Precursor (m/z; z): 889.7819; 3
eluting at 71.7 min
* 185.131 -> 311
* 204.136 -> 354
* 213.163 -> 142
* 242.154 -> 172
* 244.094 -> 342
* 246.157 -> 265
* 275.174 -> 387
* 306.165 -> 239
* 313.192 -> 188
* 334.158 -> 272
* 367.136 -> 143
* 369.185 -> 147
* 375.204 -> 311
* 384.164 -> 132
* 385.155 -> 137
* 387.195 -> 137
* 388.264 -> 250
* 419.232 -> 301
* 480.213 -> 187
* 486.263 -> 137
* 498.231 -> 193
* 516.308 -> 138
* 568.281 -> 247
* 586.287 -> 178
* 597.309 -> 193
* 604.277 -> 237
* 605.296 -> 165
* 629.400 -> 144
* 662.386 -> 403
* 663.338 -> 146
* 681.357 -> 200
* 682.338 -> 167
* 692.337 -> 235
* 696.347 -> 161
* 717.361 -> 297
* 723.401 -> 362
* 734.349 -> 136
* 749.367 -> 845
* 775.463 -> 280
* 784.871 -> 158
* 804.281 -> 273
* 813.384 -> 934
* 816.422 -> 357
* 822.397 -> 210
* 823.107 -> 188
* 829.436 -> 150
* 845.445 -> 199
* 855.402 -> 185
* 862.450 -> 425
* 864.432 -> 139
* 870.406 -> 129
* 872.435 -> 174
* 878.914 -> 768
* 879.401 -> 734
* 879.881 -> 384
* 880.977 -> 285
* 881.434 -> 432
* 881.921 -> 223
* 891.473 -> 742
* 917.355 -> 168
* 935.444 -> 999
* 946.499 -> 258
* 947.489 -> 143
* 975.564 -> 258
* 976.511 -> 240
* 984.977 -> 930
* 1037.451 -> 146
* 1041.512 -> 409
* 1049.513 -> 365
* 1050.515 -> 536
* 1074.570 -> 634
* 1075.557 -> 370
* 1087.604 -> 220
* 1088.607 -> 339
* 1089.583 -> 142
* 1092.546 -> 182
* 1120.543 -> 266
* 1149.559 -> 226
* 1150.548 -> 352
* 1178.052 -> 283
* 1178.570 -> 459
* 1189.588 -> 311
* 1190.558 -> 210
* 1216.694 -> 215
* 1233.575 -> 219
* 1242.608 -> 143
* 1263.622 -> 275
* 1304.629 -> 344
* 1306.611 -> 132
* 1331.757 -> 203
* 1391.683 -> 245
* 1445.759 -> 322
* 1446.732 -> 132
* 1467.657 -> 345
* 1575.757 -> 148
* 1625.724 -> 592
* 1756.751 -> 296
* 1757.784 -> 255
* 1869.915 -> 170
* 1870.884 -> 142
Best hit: AIQDGTIVLMGTYDDGATKLNDEAR
Assignment confidence: 99%
PTMs: none
Theoretical neutral mass: 2666.2858 Da
Precursor mass error: +14.3 ppm
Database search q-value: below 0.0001
Source protein: Protein FAM3C (FAM3C, Q92520)
Position in protein: 138-162
Taxon: Homo sapiens
Neutral mass: 2666.324 Da
Residues whose order the peaks leave open: A1-I2, G5-T6, G16-A17, N21-D22, A24-R25
Annotation: {"y17++": 935.444, "y15++": 813.384, "y18++": 984.977, "y16++": 878.914, "y10+": 1074.570, "y15+": 1625.724, "y19++": 1041.512, "y13+": 1467.657, "y12+": 1304.629, "int DGA": 244.094, "y11+": 1189.588, "b2+": 185.131, "y3+": 375.204, "y6+": 717.361, "y16+": 1756.751, "y22++": 1178.052, "y21++": 1120.543, "y2+": 246.157, "y8+": 946.499, "b6-H2O+": 568.281, "y5+": 604.277, "y23-NH3++": 1233.575, "b7-H2O+": 681.357, "y7+": 845.445, "b3+": 313.192, "b6+": 586.287, "b7-NH3+": 682.338, "y14++": 784.871, "b15-H2O+": 1575.757, "y13++": 734.349}

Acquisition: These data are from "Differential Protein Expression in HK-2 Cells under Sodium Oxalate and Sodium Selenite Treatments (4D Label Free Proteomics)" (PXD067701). The sample originates from Homo sapiens. Recorded for this sample: strain: HK-2; material: cells. Proteins were proteolysed with trypsin. The peptide ions were fragmented by HCD; the mass spectrometer was Q Exactive.